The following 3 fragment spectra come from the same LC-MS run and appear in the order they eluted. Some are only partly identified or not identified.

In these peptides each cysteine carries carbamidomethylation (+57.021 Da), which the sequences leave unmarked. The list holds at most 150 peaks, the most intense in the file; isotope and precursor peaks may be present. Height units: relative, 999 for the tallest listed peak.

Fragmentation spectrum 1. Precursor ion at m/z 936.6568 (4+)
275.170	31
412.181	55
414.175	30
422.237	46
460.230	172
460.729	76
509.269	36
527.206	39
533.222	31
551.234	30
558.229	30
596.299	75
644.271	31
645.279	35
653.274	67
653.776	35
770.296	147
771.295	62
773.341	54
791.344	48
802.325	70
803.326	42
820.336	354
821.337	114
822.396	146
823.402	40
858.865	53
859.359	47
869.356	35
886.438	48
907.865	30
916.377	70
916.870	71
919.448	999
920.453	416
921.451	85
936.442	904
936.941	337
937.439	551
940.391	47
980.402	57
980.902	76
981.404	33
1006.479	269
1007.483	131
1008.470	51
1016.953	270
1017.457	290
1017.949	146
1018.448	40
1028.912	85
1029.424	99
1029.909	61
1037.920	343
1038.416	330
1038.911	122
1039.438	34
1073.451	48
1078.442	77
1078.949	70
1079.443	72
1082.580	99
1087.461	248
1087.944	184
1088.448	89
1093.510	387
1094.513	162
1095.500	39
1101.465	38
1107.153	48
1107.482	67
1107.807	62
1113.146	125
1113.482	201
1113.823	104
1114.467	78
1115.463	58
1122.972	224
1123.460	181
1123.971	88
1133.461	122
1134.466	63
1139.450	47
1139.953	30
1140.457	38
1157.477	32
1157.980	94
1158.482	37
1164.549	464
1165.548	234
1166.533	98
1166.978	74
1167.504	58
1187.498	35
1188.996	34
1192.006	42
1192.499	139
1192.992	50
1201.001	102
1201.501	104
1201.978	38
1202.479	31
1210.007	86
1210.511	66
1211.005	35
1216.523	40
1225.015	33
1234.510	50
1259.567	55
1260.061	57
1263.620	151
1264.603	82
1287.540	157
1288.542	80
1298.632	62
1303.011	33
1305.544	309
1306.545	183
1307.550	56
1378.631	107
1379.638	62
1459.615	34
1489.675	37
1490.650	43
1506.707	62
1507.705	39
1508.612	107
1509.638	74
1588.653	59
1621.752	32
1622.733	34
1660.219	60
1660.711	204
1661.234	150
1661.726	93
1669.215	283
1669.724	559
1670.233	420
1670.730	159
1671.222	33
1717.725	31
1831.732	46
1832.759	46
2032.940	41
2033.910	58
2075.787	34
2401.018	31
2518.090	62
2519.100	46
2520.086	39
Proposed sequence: no peptide assigned

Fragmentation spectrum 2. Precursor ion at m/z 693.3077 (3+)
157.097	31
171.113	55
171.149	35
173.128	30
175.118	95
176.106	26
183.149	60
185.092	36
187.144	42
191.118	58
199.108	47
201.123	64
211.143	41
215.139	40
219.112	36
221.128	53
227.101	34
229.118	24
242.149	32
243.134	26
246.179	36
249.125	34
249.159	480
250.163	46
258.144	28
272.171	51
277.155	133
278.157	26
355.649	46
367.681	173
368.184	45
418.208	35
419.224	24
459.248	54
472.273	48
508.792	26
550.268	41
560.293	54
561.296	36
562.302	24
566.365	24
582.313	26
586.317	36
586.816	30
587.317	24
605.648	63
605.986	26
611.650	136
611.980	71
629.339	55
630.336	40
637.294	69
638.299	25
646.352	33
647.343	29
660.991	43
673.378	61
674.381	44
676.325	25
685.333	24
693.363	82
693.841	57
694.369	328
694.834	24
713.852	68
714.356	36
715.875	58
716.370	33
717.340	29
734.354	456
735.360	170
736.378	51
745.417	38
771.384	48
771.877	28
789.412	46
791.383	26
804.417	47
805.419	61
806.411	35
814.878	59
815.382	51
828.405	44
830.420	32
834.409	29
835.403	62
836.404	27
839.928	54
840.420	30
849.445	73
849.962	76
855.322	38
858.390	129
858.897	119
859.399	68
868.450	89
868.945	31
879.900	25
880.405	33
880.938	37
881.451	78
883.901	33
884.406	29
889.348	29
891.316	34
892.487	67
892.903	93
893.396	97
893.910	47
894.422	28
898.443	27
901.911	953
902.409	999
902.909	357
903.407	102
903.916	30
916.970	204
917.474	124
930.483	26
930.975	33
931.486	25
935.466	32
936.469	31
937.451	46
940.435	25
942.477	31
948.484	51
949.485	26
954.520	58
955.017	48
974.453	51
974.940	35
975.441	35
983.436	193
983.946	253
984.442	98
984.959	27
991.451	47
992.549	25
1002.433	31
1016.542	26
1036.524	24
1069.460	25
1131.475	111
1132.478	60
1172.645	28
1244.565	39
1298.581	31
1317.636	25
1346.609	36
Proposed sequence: no confident match

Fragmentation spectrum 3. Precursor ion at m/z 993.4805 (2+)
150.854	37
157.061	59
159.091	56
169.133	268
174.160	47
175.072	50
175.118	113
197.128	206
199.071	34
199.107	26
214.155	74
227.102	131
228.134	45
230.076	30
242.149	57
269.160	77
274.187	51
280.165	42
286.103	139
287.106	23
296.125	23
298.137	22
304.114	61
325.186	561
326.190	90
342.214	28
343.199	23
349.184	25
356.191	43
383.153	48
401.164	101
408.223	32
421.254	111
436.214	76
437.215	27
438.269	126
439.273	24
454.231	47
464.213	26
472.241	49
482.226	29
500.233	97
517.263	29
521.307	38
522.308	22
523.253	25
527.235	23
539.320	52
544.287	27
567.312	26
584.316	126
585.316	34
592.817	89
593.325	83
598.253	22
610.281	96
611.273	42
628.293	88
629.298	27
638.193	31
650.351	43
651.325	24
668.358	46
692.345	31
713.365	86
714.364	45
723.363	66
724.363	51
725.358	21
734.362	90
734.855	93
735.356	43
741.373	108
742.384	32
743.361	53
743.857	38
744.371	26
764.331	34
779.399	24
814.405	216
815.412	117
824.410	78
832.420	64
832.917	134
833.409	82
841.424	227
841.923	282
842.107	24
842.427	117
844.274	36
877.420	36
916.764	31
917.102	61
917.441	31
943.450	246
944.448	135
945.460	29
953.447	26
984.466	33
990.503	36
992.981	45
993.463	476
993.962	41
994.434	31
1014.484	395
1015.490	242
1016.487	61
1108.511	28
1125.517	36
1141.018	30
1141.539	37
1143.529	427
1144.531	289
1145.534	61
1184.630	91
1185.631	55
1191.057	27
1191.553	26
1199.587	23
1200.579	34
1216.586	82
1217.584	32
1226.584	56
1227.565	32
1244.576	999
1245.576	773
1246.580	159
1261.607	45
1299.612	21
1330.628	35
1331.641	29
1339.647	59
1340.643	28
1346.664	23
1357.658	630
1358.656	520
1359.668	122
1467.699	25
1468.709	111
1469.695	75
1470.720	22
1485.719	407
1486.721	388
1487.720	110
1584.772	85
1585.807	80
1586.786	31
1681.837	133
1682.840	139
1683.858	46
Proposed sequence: SSEPVQLTEAETEYFVR isolated at M+1 (prob. 90%)
Modifications: none; Formula: C87H133N21O32; Order taken from the database: none
Peak assignments: b2-H2O (157.061); int. PV-CO (169.133); b2 (175.072); y1 (175.118); int. PV (197.128); int. EP-CO (199.107); int. QL-CO (214.155); int. EP (227.102); int. VQ (228.134); int. QL (242.149); y2 (274.187); b3-H2O (286.103); b3-H2O isotope (287.106); b3 (304.114); int. PVQ (325.186); int. PVQ isotope (326.190); int. QLT (343.199); b4-H2O (383.153); b4 (401.164); y3 (421.254); int. PVQL (438.269); int. PVQL isotope (439.273); int. EPVQ (454.231); a5 (472.241); b5-H2O (482.226); b5 (500.233); int. PVQLT (539.320); y4 (584.316); y4 isotope (585.316); b6-H2O (610.281); b6 (628.293); b6 isotope (629.298); int. PVQLTE (668.358); y5 (713.365); y5 isotope (714.364); b7-H2O (723.363); b7-H2O isotope (724.363); y12-H2O^2 (734.362); y12-NH3^2 (734.855); y12-NH3^2 isotope (735.356); b7 (741.373); y12^2 (743.361); y12^2 isotope (743.857); y6 (814.405); y6 isotope (815.412); b8-H2O (824.410); y14-H2O^2 (832.420); y14-NH3^2 (832.917); y14^2 (841.424); y14^2 isotope (841.923); y14^2 2nd isotope (842.427); y7 (943.450); y7 isotope (944.448); b9-H2O (953.447); prec-NH3^2 (984.466); prec^2 (992.981); y8 (1014.484); y8 isotope (1015.490); y8 2nd isotope (1016.487); y9-H2O (1125.517); y9 (1143.529); y9 isotope (1144.531); y9 2nd isotope (1145.534); y10 (1244.576); y10 isotope (1245.576); y10 2nd isotope (1246.580); y11-H2O (1339.647); y11-H2O isotope (1340.643); y11 (1357.658); y11 isotope (1358.656); y11 2nd isotope (1359.668); y12-H2O (1467.699); y12-H2O isotope (1468.709); y12 (1485.719); y12 isotope (1486.721); y12 2nd isotope (1487.720); y13 (1584.772); y14 (1681.837); y14 isotope (1682.840); y14 2nd isotope (1683.858)

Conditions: organism=Cricetulus griseus. Experimental condition: strain: CHO-K1 (monoclonal antibody producing); material: cells; medium: SFM-II; treatment: temperature shift to 31 °C. Digestion was done with trypsin. Instrument used: Orbitrap Eclipse. Fragmentation used: HCD.